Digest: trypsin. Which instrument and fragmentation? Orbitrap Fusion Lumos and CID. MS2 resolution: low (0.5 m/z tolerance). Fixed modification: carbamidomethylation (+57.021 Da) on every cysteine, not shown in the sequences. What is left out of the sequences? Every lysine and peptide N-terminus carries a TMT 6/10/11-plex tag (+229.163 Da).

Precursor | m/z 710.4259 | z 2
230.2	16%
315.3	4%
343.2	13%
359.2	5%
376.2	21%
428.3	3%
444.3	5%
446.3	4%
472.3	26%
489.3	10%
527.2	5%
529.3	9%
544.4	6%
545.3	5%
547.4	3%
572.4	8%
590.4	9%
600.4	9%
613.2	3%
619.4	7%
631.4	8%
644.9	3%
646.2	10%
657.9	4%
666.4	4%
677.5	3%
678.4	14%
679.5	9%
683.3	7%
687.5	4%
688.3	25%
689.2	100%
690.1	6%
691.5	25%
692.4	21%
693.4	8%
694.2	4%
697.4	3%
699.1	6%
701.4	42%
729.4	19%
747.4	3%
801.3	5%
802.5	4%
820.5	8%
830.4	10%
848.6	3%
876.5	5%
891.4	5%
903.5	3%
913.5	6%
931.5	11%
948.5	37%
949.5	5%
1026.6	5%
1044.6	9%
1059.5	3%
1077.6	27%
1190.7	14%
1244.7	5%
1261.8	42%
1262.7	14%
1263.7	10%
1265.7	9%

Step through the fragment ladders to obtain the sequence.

The neutral mass calculated from the precursor m/z 710.4259 and charge 2+ is 1418.837 Da.

The y series is read from the C-terminus and starts from water plus a proton (19.018):
y1 376.2: +357.2 = K(+229.16)
y2 489.3: +113.1 = L/I
y3 590.4: +101.1 = T
y4 691.5: +101.1 = T
y5 820.5: +129.0 = E
y6 891.4: +70.9 = A
y7 948.5: +57.1 = G
y8 1077.6: +129.1 = E
Last y -> MH+ (whole peptide): 342.2 = L/I with the terminal +229.16

b ions: N-terminus first, starting mass one proton (1.007):
b1 343.2: +342.2 = L/I with the terminal +229.16
b2 472.3: +129.1 = E
b3 529.3: +57.0 = G
b4 600.4: +71.1 = A
b5 729.4: +129.0 = E
b6 830.4: +101.0 = T
b7 931.5: +101.1 = T
b8 1044.6: +113.1 = L/I
Going from the last b ion to the whole peptide (MH+ minus water): 357.2 = K(+229.16)

The peptide in the match is LEGAETTLK, at 1418.839 Da by calculation. The mass differences alone cannot distinguish L from I.

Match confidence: 99%
Annotation: 315.3: a1, 343.2: b1, 359.2: y1-NH3, 376.2: y1, 444.3: a2, 446.3: y6²⁺, 472.3: b2, 489.3: y2, 529.3: b3, 572.4: y3-H2O or a4, 590.4: y3, 600.4: b4, 691.5: y4, 701.4: prec-H2O²⁺, 729.4: b5, 820.5: y5, 830.4: b6, 891.4: y6, 903.5: a7, 913.5: b7-H2O, 931.5: b7, 948.5: y7, 949.5: y7 13C, 1026.6: b8-H2O, 1044.6: b8, 1059.5: y8-H2O, 1077.6: y8